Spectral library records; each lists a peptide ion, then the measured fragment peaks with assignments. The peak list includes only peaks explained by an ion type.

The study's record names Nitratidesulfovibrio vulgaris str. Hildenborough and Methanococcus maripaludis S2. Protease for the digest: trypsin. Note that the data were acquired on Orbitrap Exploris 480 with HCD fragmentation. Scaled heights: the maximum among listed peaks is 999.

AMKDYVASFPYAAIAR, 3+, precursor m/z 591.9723
120.081	654	F immonium
136.076	48	Y immonium
175.119	64	y1
233.129	172	int. PY-CO
261.125	91	int. PY
279.099	21	int. DY
332.162	57	int. SFP
359.243	49	y3
378.165	22	int. DYV
381.221	429	y7^2
403.200	54	int. ASFP
430.279	150	y4
446.206	35	b4
449.208	24	int. DYVA
454.757	26	y8^2
501.316	426	y5
506.264	25	int. KDYV
516.286	22	int. PYAAI
609.273	64	b5
664.381	419	y6
708.340	76	b6
761.434	999	y7
779.381	48	b7
848.398	89	b8-H2O
866.412	117	b8
908.505	40	y8
1013.486	55	b9
Estimated confidence: 0.99

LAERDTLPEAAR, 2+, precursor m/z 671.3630
175.120	999	y1
317.194	778	y3
514.780	667	y9^2
543.289	861	y5
585.303	424	b5
662.356	575	p-H2O^2
662.851	801	p-NH3^2
757.424	602	y7
799.435	752	b7
872.450	532	y8
1025.531	915	b9
1096.571	346	b10
1139.609	273	a11
1167.603	520	b11
Estimated confidence: 0.99

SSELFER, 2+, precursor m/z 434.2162
102.055	365	E immonium
120.081	106	F immonium
147.077	451	a2
157.061	175	b2-H2O
175.072	265	b2
175.120	256	y1
189.088	86	int. SE-CO
199.072	64	int. SE-H2O
215.140	42	int. EL-CO
217.082	91	int. SE
243.135	26	int. EL
277.120	38	int. FE
286.105	290	b3-H2O
287.139	41	y2-NH3
304.116	108	b3
304.163	169	y2
425.209	39	p-H2O^2
451.232	797	y3
547.291	29	y4-NH3
564.316	999	y4
675.348	195	y5-H2O
693.359	917	y5
762.379	71	y6-H2O
780.392	239	y6
Estimated confidence: 0.99